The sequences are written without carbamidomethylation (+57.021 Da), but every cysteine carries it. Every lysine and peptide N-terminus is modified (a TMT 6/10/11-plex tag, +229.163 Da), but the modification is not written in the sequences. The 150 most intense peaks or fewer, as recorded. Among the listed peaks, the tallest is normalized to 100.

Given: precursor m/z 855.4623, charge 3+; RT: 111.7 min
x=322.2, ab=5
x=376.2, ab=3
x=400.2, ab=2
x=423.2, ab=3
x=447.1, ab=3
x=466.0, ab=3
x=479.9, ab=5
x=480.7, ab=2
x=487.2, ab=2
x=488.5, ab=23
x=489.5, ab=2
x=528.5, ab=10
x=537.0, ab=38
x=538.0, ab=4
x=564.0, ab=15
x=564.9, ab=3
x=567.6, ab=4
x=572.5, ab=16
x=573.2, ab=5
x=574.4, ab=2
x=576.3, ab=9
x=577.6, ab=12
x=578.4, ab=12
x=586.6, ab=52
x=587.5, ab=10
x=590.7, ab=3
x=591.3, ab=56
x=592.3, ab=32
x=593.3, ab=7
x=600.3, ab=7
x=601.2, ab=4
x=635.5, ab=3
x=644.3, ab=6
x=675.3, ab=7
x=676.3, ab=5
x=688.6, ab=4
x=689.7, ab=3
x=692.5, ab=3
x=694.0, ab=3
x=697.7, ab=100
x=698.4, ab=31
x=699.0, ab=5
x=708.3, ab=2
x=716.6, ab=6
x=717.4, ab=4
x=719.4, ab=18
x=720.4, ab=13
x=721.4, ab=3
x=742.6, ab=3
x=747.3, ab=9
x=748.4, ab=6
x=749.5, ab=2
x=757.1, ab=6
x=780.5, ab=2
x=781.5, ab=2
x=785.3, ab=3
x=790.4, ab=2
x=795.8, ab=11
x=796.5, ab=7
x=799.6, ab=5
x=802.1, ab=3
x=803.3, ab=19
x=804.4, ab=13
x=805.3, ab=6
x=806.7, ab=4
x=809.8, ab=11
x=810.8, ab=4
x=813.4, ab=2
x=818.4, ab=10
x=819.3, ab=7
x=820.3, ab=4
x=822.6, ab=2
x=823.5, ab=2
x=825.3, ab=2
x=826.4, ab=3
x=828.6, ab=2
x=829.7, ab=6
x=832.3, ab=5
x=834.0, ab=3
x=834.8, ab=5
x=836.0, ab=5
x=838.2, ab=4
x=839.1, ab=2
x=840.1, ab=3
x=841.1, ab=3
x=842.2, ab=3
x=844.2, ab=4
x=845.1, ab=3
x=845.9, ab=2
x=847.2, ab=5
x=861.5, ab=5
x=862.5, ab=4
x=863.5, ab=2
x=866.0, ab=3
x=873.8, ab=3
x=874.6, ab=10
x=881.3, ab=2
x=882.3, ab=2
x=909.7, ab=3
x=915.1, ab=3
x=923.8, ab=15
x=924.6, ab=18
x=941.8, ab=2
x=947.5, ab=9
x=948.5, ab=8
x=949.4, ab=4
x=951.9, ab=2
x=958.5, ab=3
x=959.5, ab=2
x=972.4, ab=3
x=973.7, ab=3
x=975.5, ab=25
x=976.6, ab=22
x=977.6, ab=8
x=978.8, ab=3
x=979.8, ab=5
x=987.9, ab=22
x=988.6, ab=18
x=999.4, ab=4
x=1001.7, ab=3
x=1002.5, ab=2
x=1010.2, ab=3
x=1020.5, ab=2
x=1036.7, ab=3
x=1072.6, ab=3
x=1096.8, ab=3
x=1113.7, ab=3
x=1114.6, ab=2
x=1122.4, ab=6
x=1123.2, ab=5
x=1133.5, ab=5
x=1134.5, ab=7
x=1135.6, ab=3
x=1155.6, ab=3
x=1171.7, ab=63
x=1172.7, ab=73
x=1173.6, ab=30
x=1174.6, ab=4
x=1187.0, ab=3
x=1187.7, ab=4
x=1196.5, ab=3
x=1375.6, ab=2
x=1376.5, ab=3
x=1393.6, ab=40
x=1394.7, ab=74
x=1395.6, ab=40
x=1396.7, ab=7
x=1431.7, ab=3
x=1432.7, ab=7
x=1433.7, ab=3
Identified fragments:
| m/z | ion |
|---|---|
| 697.7 | y11(2+) |
| 1171.7 | b9 |
| 591.3 | y5 |
| 1393.6 | y11 |
| 537.0 | b8(2+) |
| 975.5 | b7 |
| 987.9 | b15(2+) |
| 719.4 | y6 |
| 923.8 | b14(2+) |
| 809.8 | b12(2+) |
| 795.8 | y13(2+) |
| 818.4 | y7 |
| 747.3 | y12(2+) or b5 |
| 947.5 | y8 |
| 600.3 | b4 |
| 1133.5 | y9 |
| 861.5 | b6 |
| 322.2 | y2 |
| 1431.7 | b11 |
| 423.2 | y3 |
| 1072.6 | b8 |
| 400.2 | b2 |
| 487.2 | b3 |
Likeliest peptide: GISLFNNPVPYWEVQPATFR
Probability correct: 99%
Elemental formula: C119[13C]4H179N28[15N]O31
Share of listed intensity explained: 33%
Cleavages seen: 14 of 19
Measured neutral mass: 2563.365 Da
Order taken from the database: G1-I2, F5-N6, P10-Y11, P16-A17, F19-R20

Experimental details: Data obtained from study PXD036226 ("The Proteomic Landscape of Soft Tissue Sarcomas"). The sample was obtained from Homo sapiens. Sample conditions: material: formalin-fixed paraffin-embedded tumour tissue; clinical group: soft tissue sarcoma; mixed: 10 sarcoma patient samples plus pooled reference; fraction: high-pH fraction 04. The sample was digested using trypsin. MS/MS on Orbitrap Fusion Lumos, fragmentation by CID. MS2 resolution: low (0.5 m/z tolerance).